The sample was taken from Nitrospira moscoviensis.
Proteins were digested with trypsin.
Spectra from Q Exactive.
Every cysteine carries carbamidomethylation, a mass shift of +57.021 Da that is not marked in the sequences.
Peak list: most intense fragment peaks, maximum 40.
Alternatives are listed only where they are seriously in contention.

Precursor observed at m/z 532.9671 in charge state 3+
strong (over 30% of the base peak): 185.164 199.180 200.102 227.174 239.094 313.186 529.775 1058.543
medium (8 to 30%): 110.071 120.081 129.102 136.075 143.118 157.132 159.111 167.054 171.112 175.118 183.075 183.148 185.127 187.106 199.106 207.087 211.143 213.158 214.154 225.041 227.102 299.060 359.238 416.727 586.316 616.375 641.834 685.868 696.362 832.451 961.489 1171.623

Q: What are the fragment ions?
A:
175.118	y1+ +R
359.238	y3+ +AL
616.375	y5+ +KE
832.451	y7+ +SE
416.727	y7++
961.489	y8+ +E
1058.543	y9+ +P
529.775	y9++
1171.623	y10+ +L
586.316	y10++
685.868	y12++ +AQ
227.174	b2+ +IL
641.834	y11-NH3++
199.180	a2+
157.132	LA-CO internal
183.148	LP-CO internal
185.127	LA internal
199.106	PE-CO internal
200.102	AQ internal
211.143	LP internal
227.102	PE internal
313.186	LAQ internal

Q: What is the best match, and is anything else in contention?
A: ILAQLPESEKEALR (99%)